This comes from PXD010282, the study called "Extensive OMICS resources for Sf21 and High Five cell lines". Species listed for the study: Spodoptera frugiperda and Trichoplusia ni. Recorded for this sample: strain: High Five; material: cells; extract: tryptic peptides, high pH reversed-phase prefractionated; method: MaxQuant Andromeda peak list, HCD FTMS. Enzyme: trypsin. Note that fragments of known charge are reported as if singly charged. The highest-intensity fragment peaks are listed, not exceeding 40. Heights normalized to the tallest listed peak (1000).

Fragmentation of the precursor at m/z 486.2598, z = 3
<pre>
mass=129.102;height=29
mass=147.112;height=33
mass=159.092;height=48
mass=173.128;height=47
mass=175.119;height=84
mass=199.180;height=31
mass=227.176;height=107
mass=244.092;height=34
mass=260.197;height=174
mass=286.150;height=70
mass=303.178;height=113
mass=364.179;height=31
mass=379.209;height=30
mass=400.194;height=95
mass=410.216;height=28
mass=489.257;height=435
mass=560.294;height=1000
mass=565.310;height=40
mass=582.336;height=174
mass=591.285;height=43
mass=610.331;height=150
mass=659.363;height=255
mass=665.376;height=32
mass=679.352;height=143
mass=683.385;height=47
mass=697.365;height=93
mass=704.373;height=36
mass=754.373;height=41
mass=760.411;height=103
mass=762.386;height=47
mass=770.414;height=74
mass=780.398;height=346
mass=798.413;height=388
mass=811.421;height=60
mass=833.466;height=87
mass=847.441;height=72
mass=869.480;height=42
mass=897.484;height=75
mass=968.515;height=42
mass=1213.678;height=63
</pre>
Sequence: DQRPISTVAWQR (secure)
Modified residues: none
Elemental formula: C63H101N21O19
Calculated mass: 1455.7583 Da
Mass error: -0.5 ppm
Intensity explained: 80%
Order taken from the database: D1-Q2, P4-I5
Marked peaks: 560.294 y_4, 489.257 y_3, 798.413 b_7, 780.398 b_7-H2O, 659.363 y_5, 582.336 a_5, 610.331 b_5, 679.352 b_6-H2O, 303.178 y_2, 760.411 y_6, 400.194 b_3, 697.365 b_6, 175.119 y_1, 897.484 b_8, 770.414 a_7, 847.441 y_7, 286.150 y_2-NH3, 1213.678 y_10, 159.092 Imm-W, 869.480 a_8, 968.515 b_9, 244.092 b_2